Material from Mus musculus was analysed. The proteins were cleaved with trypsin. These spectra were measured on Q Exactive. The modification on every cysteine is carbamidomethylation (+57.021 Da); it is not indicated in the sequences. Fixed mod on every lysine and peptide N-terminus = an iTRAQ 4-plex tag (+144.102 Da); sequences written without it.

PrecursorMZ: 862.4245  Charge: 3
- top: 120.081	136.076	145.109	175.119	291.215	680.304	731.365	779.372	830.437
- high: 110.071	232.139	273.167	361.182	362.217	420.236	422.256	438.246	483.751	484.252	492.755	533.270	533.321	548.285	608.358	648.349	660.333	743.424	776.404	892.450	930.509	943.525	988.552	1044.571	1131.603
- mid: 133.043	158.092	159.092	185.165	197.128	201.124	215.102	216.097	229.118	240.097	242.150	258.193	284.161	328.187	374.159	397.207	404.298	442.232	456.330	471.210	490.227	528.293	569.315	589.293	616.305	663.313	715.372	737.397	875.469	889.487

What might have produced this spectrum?
TASEM[Oxidation]VLADDNFSTIVAAVEEGR (confident, 99%)

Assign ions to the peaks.
120.08 F immonium, 145.11 intact tag, 158.09 y1-NH3, 175.12 y1, 201.12 internal-VE-CO, 229.12 internal-VE, 232.14 y2, 242.15 internal-VAA, 361.18 y3, 490.23 y4, 533.27 b4, 589.29 y5, 616.31 b5-CH4SO, 660.33 y6, 680.30 b5, 715.37 b6-CH4SO, 731.37 y7, 779.37 b6, 830.44 y8, 892.45 b7, 943.53 y9, 1044.57 y10, 1131.60 y11